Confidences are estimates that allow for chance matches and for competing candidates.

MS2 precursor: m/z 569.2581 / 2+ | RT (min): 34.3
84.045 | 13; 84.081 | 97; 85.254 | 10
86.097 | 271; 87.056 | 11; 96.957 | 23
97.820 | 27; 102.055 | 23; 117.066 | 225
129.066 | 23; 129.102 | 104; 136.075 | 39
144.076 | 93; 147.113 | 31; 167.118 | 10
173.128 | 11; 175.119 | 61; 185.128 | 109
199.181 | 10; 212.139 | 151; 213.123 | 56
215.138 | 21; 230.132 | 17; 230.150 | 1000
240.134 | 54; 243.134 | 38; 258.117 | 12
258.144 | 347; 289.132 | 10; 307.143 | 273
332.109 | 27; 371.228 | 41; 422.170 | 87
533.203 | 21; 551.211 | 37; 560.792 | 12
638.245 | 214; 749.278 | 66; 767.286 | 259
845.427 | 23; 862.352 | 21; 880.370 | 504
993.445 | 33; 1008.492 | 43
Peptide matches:
1. [+57.0215]-SLLESEDC[+57.0215]K 80%
Matched peaks:
84.045 | 13 imm. E-H2O; 84.081 | 97 imm. K-NH3; 85.254 | 10 none
86.097 | 271 imm. L/I; 87.056 | 11 none; 96.957 | 23 none
97.820 | 27 none; 102.055 | 23 imm. E; 117.066 | 225 a1
129.066 | 23 none; 129.102 | 104 y1-H2O; 136.075 | 39 none
144.076 | 93 none; 147.113 | 31 y1; 167.118 | 10 none
173.128 | 11 none; 175.119 | 61 none; 185.128 | 109 none
199.181 | 10 none; 212.139 | 151 none; 213.123 | 56 none
215.138 | 21 internal-LE-CO; 230.132 | 17 none; 230.150 | 1000 a2
240.134 | 54 b2-H2O; 243.134 | 38 internal-LE; 258.117 | 12 none
258.144 | 347 b2; 289.132 | 10 y2-H2O; 307.143 | 273 y2
332.109 | 27 internal-SED; 371.228 | 41 b3; 422.170 | 87 y3
533.203 | 21 y4-H2O; 551.211 | 37 y4; 560.792 | 12 none
638.245 | 214 y5; 749.278 | 66 y6-H2O; 767.286 | 259 y6
845.427 | 23 none; 862.352 | 21 y7-H2O; 880.370 | 504 y7
993.445 | 33 y8; 1008.492 | 43 none

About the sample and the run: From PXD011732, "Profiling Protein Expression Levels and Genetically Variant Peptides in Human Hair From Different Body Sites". Source organism: Homo sapiens. Protease for the digest: trypsin. How were the spectra acquired? On Q Exactive, using HCD.